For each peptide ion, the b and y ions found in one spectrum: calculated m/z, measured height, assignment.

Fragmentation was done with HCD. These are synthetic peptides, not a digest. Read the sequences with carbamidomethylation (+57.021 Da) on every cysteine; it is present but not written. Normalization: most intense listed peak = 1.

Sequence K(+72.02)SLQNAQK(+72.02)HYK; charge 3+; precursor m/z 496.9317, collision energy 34
147.113   1.000 = y1
960.490   0.703 = y7
647.351   0.619 = y4
447.235   0.568 = y3
310.176   0.543 = y2
775.410   0.484 = y5
288.155   0.440 = b2
529.298   0.396 = b4
401.239   0.366 = b3
846.447   0.329 = y6
644.836   0.315 = y10^2
643.341   0.300 = b5
601.320   0.256 = y9^2
201.123   0.232 = b3^2
423.727   0.174 = y6^2
480.749   0.148 = y7^2
544.778   0.126 = y8^2
1088.548   0.116 = y8
714.378   0.114 = b6
388.208   0.055 = y5^2
265.153   0.055 = b4^2
224.121   0.051 = y3^2
357.693   0.048 = b6^2
324.179   0.036 = y4^2

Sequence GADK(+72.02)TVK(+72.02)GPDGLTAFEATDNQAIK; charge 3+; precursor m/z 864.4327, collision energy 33
860.447   1.000 = y8
989.490   0.725 = y9
789.410   0.723 = y7
1136.558   0.696 = y10
1207.595   0.399 = y11
573.336   0.357 = y5
688.362   0.350 = y6
1308.643   0.340 = y12
147.113   0.336 = y1
644.325   0.312 = b6
844.441   0.307 = b7
444.209   0.270 = b4
545.257   0.227 = b5
331.234   0.203 = y3
260.197   0.150 = y2
1170.564   0.133 = b11
244.093   0.088 = b3
459.293   0.087 = y4
901.463   0.084 = b8
495.249   0.072 = y9^2
1283.648   0.054 = b12
874.429   0.048 = y17^2
728.370   0.039 = b14^2
129.066   0.038 = b2
1455.733   0.036 = b14
845.918   0.033 = y16^2
1421.727   0.029 = y13
866.425   0.026 = b16^2
1747.850   0.023 = y17
568.783   0.022 = y10^2
395.209   0.021 = y7^2

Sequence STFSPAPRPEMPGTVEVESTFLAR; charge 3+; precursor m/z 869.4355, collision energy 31
1201.567   1.000 = b11
175.119   0.674 = y1
246.156   0.614 = y2
1092.560   0.594 = y20^2
823.431   0.583 = y7
1070.526   0.526 = b10
1051.542   0.519 = y9
922.499   0.497 = y8
601.287   0.463 = b11^2
1405.732   0.413 = y13
728.848   0.403 = b14^2
694.388   0.268 = y6
778.382   0.234 = b15^2
703.370   0.232 = y13^2
336.155   0.188 = b3
423.187   0.186 = b4
1536.773   0.136 = y14
1136.076   0.114 = y21^2
626.333   0.108 = y11^2
359.240   0.107 = y3
1456.689   0.104 = b14
189.087   0.100 = b2
412.219   0.097 = y7^2
649.814   0.079 = b12^2
678.324   0.049 = b13^2
844.431   0.037 = b8
607.356   0.035 = y5
304.182   0.028 = y5^2

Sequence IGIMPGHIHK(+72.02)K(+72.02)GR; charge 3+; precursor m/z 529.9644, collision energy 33
587.328   1.000 = y9^2
175.119   0.432 = y1
769.432   0.371 = y5
432.257   0.343 = y3
652.848   0.306 = y10^2
737.901   0.245 = y12^2
171.113   0.181 = b2
1173.649   0.174 = y9
284.197   0.168 = b3
510.291   0.152 = y7^2
882.516   0.144 = y6
538.802   0.118 = y8^2
632.373   0.105 = y4
232.140   0.079 = y2
385.219   0.059 = y5^2
1076.596   0.050 = y8
578.818   0.040 = b10^2
1019.574   0.035 = y7
709.390   0.028 = y11^2
415.237   0.019 = b4

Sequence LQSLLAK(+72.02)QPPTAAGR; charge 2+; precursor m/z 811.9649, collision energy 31
669.368   1.000 = y7
797.426   0.262 = y8
1068.580   0.230 = y10
242.150   0.225 = b2
997.543   0.224 = y9
329.182   0.209 = b3
1181.664   0.184 = y11
1381.780   0.126 = y13
232.140   0.118 = y2
175.119   0.117 = y1
626.387   0.091 = b6
303.178   0.076 = y3
442.266   0.071 = b4
572.315   0.053 = y6
625.361   0.048 = b11^2
374.215   0.035 = y4
826.503   0.027 = b7
696.398   0.025 = b13^2
1294.748   0.014 = y12
1509.838   0.011 = y14
399.217   0.010 = y8^2
526.311   0.008 = b9^2
954.562   0.005 = b8